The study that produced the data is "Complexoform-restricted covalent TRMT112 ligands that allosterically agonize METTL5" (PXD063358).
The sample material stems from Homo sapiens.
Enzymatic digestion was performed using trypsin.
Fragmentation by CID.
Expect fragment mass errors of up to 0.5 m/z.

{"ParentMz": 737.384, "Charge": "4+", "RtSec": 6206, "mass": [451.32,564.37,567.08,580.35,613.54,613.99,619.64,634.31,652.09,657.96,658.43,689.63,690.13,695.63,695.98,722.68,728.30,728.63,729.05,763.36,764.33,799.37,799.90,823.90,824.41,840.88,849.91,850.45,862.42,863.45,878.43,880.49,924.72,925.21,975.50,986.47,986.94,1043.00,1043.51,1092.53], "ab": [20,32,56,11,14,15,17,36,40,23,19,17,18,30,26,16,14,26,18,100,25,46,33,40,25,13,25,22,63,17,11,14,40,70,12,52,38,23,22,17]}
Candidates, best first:
1) [TMTpro]-LQVEHPVTEM[Oxidation]ITGTDLVEW[Dioxidation]QLR, doubtful, 35%
2) anything else, leaning, 65%
Assigned peaks: 634.31 -> y4, 763.36 -> y5, 764.33 -> y5 M+1, 799.37 -> b11 2+, 849.91 -> b12 2+, 862.42 -> y6, 863.45 -> y6 M+1, 878.43 -> b13 2+, 975.50 -> y7, 986.47 -> b15 2+, 1043.00 -> b16 2+, 1092.53 -> b17 2+